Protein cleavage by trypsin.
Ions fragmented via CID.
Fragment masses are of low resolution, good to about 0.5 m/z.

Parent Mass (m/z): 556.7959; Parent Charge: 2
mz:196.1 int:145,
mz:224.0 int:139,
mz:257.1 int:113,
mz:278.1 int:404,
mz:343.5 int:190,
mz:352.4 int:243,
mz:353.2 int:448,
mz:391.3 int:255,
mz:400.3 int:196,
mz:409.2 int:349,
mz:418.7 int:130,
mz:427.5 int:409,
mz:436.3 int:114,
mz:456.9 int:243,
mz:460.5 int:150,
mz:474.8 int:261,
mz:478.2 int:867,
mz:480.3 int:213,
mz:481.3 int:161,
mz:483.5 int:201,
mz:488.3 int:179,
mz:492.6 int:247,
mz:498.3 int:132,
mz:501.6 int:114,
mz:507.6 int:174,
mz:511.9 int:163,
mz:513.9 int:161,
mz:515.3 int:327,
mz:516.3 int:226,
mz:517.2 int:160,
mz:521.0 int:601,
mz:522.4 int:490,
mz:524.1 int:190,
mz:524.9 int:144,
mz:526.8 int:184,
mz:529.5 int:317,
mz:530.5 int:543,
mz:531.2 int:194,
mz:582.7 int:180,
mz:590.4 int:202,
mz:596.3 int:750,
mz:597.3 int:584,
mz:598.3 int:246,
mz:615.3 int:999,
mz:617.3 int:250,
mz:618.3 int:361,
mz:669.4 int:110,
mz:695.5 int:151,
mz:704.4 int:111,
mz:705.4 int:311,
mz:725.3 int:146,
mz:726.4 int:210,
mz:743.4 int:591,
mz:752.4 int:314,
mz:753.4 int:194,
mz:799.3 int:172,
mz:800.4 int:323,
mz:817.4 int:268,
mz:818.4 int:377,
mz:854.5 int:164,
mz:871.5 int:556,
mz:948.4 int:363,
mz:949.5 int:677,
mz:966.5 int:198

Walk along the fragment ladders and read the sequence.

Precursor (2+) at m/z 556.7959: neutral mass 1111.577 Da.

We read the y series from the C-terminus, starting from water plus a proton (19.018):
y2 278.1: +259.1 = a gap (could be C(+57.02) + V, or K/Q + M, in either order)
y3 391.3: +113.2 = L/I
y4 478.2: +86.9 = S
y5 615.3: +137.1 = H
y6 743.4: +128.1 = K/Q
y7 871.5: +128.1 = K/Q
From the last y ion to the intact peptide (MH+): 241.1 = a gap (could be K/Q + L/I, in either order)

Beginning at a proton (1.007), read the b ions from the N-terminus:
b 498.3: +497.3 = a gap (residues unknown)
b 966.5: +468.2 = a gap (residues unknown)
The last b ion falls 128.1 short of MH+ minus water, which corresponds to K/Q

Given the precursor mass, the b ion at 966.5 and the y ion at 278.1 break bonds that are 131.0 apart: M

These steps get as far as [gap 241.1](K/Q)(K/Q)HSLM(K/Q), leaving the gaps open. L is written for L/I.

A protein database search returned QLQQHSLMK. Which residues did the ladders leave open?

Gap 241.1 -> QL (241.143)
Total: 1111.581 Da calculated, 1111.577 Da from the precursor.

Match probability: 99%
Interpreted peaks:
| m/z | ion |
|---|---|
| 278.1 | y(2) |
| 391.3 | y(3) |
| 478.2 | y(4) |
| 615.3 | y(5) |
| 743.4 | y(6) |
| 871.5 | y(7) |
| 436.3 | y(7)^2 |
| 498.3 | b(4) |
| 966.5 | b(8) |
| 726.4 | y(6)-NH3 |
| 224.0 | b(2)-H2O |
| 353.2 | b(3)-NH3 |
| 480.3 | b(4)-H2O |
| 617.3 | b(5)-H2O |
| 704.4 | b(6)-H2O |
| 705.4 | b(6)-NH3 |
| 817.4 | b(7)-H2O |
| 948.4 | b(8)-H2O |
| 949.5 | b(8)-NH3 |